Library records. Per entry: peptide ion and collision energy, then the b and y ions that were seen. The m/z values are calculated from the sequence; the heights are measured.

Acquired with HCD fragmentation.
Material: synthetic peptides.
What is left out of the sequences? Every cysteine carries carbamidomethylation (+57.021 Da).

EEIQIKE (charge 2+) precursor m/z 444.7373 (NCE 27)
m/z 148.06: 30 y1
m/z 259.09: 25 b2
m/z 259.15: 4 y4++
m/z 276.16: 100 y2
m/z 315.69: 28 y5++
m/z 389.24: 67 y3
m/z 517.30: 82 y4
m/z 630.38: 64 y5
m/z 741.41: 25 b6
m/z 759.42: 6 y6

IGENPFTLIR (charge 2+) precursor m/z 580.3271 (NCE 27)
m/z 171.11: 22 b2
m/z 175.12: 14 y1
m/z 288.20: 10 y2
m/z 300.16: 20 b3
m/z 373.73: 29 y6++
m/z 401.29: 11 y3
m/z 414.20: 32 b4
m/z 430.75: 14 y7++
m/z 495.27: 4 y8++
m/z 502.33: 15 y4
m/z 511.25: 2 b5
m/z 523.79: 2 y9++
m/z 649.40: 12 y5
m/z 658.32: 1 b6
m/z 746.46: 100 y6
m/z 860.50: 26 y7
m/z 872.45: 1 b8
m/z 989.54: 8 y8
m/z 1046.56: 30 y9

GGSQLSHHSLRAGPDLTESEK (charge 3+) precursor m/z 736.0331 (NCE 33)
m/z 115.05: 3 b2
m/z 147.11: 39 y1
m/z 202.08: 9 b3
m/z 276.16: 14 y2
m/z 330.14: 17 b4
m/z 363.19: 40 y3
m/z 443.22: 10 b5
m/z 492.23: 10 y4
m/z 530.26: 2 b6
m/z 580.80: 14 b11++
m/z 593.28: 10 y5
m/z 601.80: 7 y11++
m/z 616.32: 2 b12++
m/z 644.83: 8 b13++
m/z 658.35: 8 y12++
m/z 667.32: 18 b7
m/z 693.36: 5 b14++
m/z 701.86: 42 y13++
m/z 706.36: 29 y6
m/z 750.87: 54 b15++
m/z 770.39: 80 y14++
m/z 804.37: 14 b8
m/z 807.41: 22 b16++
m/z 838.92: 39 y15++
m/z 857.93: 12 b17++
m/z 882.44: 100 y16++
m/z 891.41: 2 b9
m/z 918.44: 8 y8
m/z 922.46: 34 b18++
m/z 938.98: 53 y17++
m/z 965.97: 16 b19++
m/z 975.46: 8 y9
m/z 1003.01: 6 y18++
m/z 1004.49: 3 b10
m/z 1030.49: 26 b20++
m/z 1046.50: 11 y10
m/z 1402.72: 3 y13
m/z 1539.78: 2 y14

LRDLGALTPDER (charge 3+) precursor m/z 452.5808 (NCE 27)
m/z 175.12: 6 y1
m/z 258.62: 49 y4++
m/z 304.16: 57 y2
m/z 309.15: 11 y5++
m/z 313.68: 3 b6++
m/z 370.23: 2 b7++
m/z 385.22: 3 b3
m/z 419.19: 12 y3
m/z 420.75: 21 b8++
m/z 498.30: 2 b4
m/z 516.24: 100 y4
m/z 555.32: 12 b5
m/z 617.29: 30 y5
m/z 626.36: 76 b6
m/z 730.37: 5 y6
m/z 739.45: 50 b7
m/z 840.49: 10 b8

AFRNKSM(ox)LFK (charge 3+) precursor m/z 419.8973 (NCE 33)
m/z 147.11: 100 y1
m/z 219.11: 9 b2
m/z 245.13: 2 b4++
m/z 294.18: 71 y2
m/z 309.18: 9 b5++
m/z 352.70: 29 b6++
m/z 375.21: 29 b3
m/z 407.27: 22 y3
m/z 426.21: 18 b7++
m/z 442.24: 14 y7++
m/z 482.76: 9 b8++
m/z 489.26: 30 b4
m/z 520.29: 12 y8++
m/z 554.30: 9 y4
m/z 593.82: 13 y9++
m/z 617.35: 45 b5
m/z 641.33: 14 y5
m/z 704.38: 7 b6
m/z 769.43: 4 y6
m/z 851.42: 8 b7

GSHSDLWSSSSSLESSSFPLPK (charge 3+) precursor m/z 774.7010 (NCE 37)
m/z 145.06: 2 b2
m/z 147.11: 19 y1
m/z 244.17: 100 y2
m/z 282.12: 4 b3
m/z 357.25: 5 y3
m/z 369.15: 4 b4
m/z 392.17: 6 b7++
m/z 435.69: 3 b8++
m/z 454.30: 49 y4
m/z 479.21: 2 b9++
m/z 484.18: 19 b5
m/z 597.26: 31 b6
m/z 666.30: 4 b13++
m/z 688.40: 9 y6
m/z 783.34: 21 b7
m/z 862.47: 28 y8
m/z 870.37: 11 b8
m/z 957.41: 4 b9
m/z 991.51: 20 y9
m/z 1104.59: 6 y10
m/z 1191.63: 3 y11

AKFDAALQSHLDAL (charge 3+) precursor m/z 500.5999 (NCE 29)
m/z 132.10: 74 y1
m/z 200.14: 32 b2
m/z 203.14: 20 y2
m/z 267.14: 1 b5++
m/z 302.66: 3 b6++
m/z 347.21: 10 b3
m/z 392.20: 2 y7++
m/z 448.75: 2 y8++
m/z 462.23: 15 b4
m/z 533.27: 26 b5
m/z 535.27: 13 b10++
m/z 568.31: 7 y5
m/z 591.82: 6 b11++
m/z 604.31: 65 b6
m/z 649.33: 100 b12++
m/z 655.34: 19 y6
m/z 684.85: 44 b13++
m/z 717.39: 13 b7
m/z 783.40: 17 y7
m/z 845.45: 3 b8
m/z 896.48: 6 y8
m/z 932.48: 3 b9
m/z 1069.54: 2 b10